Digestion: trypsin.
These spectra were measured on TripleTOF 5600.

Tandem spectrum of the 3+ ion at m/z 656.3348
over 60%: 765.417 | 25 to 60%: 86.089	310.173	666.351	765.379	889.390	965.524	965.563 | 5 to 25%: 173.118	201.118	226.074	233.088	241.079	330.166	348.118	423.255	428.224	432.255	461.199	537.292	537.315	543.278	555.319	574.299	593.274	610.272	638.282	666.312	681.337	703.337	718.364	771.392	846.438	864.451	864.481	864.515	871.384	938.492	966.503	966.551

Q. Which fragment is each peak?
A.
310.17 → y2 +YK
423.26 → y3 +I
537.29 → y4 +N
666.35 → y5 +E
765.42 → y6 +V
864.48 → y7 +V
965.52 → y8 +T
348.12 → b3 +MTD
461.20 → b4 +L
574.30 → b5 +L
703.34 → b6 +E
889.39 → b8 +EG
871.38 → b8-18
330.17 → int. TDL

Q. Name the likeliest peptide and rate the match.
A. MTDLLEEGITVVENIYK
How sure: 0.99
Not ruled out: nothing close

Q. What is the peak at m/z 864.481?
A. The ion at m/z 864.481 is y7, corresponding to the last 7 residues (VVENIYK), charge 1+.

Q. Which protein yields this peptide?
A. Syntaxin-binding protein 3 (STXBP3, O00186), residues 51 to 67.

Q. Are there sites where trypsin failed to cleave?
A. Missed sites: 0.